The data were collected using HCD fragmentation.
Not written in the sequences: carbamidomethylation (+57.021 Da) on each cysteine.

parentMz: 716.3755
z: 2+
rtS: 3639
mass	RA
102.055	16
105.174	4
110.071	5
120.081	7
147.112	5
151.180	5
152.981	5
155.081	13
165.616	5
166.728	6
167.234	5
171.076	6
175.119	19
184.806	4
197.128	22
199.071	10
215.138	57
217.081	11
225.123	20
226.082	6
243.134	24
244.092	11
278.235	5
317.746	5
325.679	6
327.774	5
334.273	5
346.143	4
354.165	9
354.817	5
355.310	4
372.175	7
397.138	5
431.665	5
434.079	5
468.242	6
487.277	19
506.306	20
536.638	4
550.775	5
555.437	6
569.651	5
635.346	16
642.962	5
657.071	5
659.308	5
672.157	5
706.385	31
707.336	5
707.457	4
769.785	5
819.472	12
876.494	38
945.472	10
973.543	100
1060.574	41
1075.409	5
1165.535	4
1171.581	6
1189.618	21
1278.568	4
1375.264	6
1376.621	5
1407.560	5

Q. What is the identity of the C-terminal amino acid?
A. That is arginine (R).

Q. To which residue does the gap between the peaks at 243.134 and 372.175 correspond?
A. The two peaks differ by 129.041; this matches glutamate (E), residue mass 129.043.

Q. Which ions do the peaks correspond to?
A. 102.055 a1, 120.081 F immonium, 155.081 int PG, 175.119 y1, 199.071 int ES-H2O, 215.138 a2, 217.081 int ES, 225.123 b2-H2O, 243.134 b2, 354.165 b3-H2O, 372.175 b3, 468.242 int PGLAE, 487.277 y9^2, 506.306 y4, 635.346 y5, 706.385 y6, 819.472 y7, 876.494 y8, 973.543 y9, 1060.574 y10, 1189.618 y11

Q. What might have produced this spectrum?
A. ELESPGLAEFLAR
Conf.: firm

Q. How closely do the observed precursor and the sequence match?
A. A theoretical m/z of 716.3775 puts the error at -2.9 ppm.

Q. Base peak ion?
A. m/z 973.543 is due to y9, that is, the last 9 residues (PGLAEFLAR), charge 1+.

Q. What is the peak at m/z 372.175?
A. The peak at m/z 372.175 is b3: the first 3 residues (ELE), charge 1+.

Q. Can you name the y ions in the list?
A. y1, y4, y5, y6, y7, y8, y9, y10 and y11.